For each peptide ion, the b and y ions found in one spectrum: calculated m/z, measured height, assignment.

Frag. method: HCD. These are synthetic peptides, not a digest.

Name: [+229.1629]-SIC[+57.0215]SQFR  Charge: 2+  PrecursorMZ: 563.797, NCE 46
175.1190 100 y1
317.2022 72 b1
322.1874 17 y2
430.2863 64 b2
450.2459 8 y3
537.2780 17 y4
590.3170 50 b3
677.3490 26 b4
697.3086 14 y5
805.4075 10 b5
810.3927 9 y6

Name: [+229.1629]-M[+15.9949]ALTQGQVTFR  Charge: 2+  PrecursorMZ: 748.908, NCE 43
175.1190 100 y1
322.1874 19 y2
377.2056 17 b1
423.2350 20 y3
448.2427 13 b2
522.3035 13 y4
561.3268 13 b3
662.3745 9 b4
707.3835 18 y6
835.4421 25 y7
936.4897 25 y8
1049.5739 25 y9
1074.5815 5 b8
1120.6110 42 y10

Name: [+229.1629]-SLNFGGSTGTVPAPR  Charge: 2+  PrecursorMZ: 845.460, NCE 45
175.1190 38 y1
272.1717 32 y2
317.2022 100 b1
343.2088 4 y3
430.2863 36 b2
440.2616 48 y4
539.3300 10 y5
544.3292 67 b3
640.3777 3 y6
691.3976 17 b4
697.3992 7 y7
748.4191 17 b5
798.4468 4 y8
805.4406 20 b6
885.4789 1 y9
892.4726 13 b7
942.5003 3 y10
993.5203 4 b8
999.5218 9 y11
1050.5417 9 b9
1146.5902 4 y12
1151.5895 4 b10
1260.6332 3 y13

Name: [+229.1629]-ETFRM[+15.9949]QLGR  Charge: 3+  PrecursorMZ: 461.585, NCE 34
175.1190 13 y1
232.1404 9 y2
310.6629 1 y5(2+)
345.2245 12 y3
359.2128 10 b1
382.2186 17 b4(2+)
455.7363 3 b5(2+)
460.2605 22 b2
462.2476 100 y7(2+)
473.2831 14 y4
512.7715 3 y8(2+)
519.7656 5 b6(2+)
576.3077 3 b7(2+)
604.8184 6 b8(2+)
607.3289 8 b3
620.3185 3 y5

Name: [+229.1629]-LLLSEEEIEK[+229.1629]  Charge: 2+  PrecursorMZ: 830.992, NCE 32
343.2543 100 b1
376.2757 71 y1
456.3383 97 b2
505.3183 45 y2
569.4224 78 b3
618.4024 34 y3
656.4544 27 b4
747.4450 29 y4
785.4970 29 b5
876.4876 32 y5
914.5396 24 b6
1005.5302 23 y6
1043.5822 44 b7
1092.5623 74 y7
1156.6663 23 b8
1205.6462 59 y8
1285.7089 28 b9
1318.7303 49 y9

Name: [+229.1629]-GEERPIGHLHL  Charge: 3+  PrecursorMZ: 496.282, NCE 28
132.1019 2 y1
269.1608 32 y2
351.1926 13 b4(2+)
382.2449 3 y3
393.7347 1 y7(2+)
416.2343 11 b2
456.2610 1 b6(2+)
471.7852 2 y8(2+)
484.7718 3 b7(2+)
536.3065 9 y9(2+)
553.3012 49 b8(2+)
576.3253 1 y5
609.8433 100 b9(2+)
678.3727 8 b10(2+)
786.4621 4 y7

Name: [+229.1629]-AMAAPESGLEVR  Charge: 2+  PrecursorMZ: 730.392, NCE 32
175.1190 44 y1
274.1874 84 y2
301.2073 53 b1
403.2299 3 y3
432.2478 45 b2
443.7351 1 y8(2+)
503.2849 58 b3
516.3140 2 y4
573.3355 9 y5
574.3220 100 b4
660.3675 42 y6
671.3748 2 b5
789.4101 3 y7
800.4174 29 b6
886.4629 70 y8
887.4494 25 b7
944.4709 30 b8
957.5000 34 y9
1028.5371 36 y10
1057.5549 15 b9
1159.5776 45 y11
1186.5975 45 b10
1285.6660 13 b11

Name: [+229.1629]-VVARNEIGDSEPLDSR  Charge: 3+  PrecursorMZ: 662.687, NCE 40
175.1190 14 y1
262.1510 100 y2
294.1610 1 y5(2+)
328.2263 5 b4(2+)
329.2386 9 b1
377.1779 3 y3
385.2477 2 b5(2+)
428.3070 9 b2
449.7690 8 b6(2+)
490.2620 1 y4
499.3441 7 b3
506.3111 2 b7(2+)
534.8218 2 b8(2+)
587.3148 18 y5
592.3353 30 b9(2+)
635.8513 7 b10(2+)
700.3726 18 b11(2+)
716.3574 1 y6
748.8990 4 b12(2+)
803.3893 15 y7
805.4410 2 b13(2+)
829.4106 2 y15(2+)
862.9545 7 b14(2+)
898.5308 1 b6
906.4705 1 b15(2+)
918.4163 2 y8
975.4378 9 y9
1088.5219 3 y10
1183.6632 3 b9
1331.6074 1 y12
1399.7379 2 b11

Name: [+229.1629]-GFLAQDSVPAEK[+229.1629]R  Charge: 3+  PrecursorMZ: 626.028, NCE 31
266.6920 25 y2(2+)
415.2583 25 y5(2+)
508.3085 100 y7(2+)
547.3442 12 b3
618.3813 12 b4
829.5093 38 y5
851.4824 12 b12(2+)
861.4668 88 b6
948.4988 12 b7
1047.5673 12 b8

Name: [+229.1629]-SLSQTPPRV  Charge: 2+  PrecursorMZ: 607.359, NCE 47
274.1874 10 y2
317.2022 94 b1
371.2401 14 y3
430.2863 71 b2
468.2929 67 y4
517.3184 94 b3
548.8193 10 b8(2+)
569.3406 11 y5
645.3769 100 b4
697.3992 6 y6
746.4246 40 b5
784.4312 13 y7
897.5153 8 y8

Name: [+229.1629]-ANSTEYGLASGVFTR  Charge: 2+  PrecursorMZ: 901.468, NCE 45
175.1190 100 y1
276.1666 15 y2
301.2073 74 b1
415.2502 53 b2
423.2350 14 y3
502.2823 36 b3
522.3035 6 y4
579.3250 13 y5
603.3300 34 b4
666.3569 10 y6
732.3726 94 b5
737.3940 9 y7
895.4359 29 b6
907.4996 10 y9
952.4573 77 b7
1065.5414 13 b8
1070.5629 12 y10
1136.5785 5 b9
1199.6055 5 y11
1223.6106 3 b10
1300.6532 4 y12
1387.6852 2 y13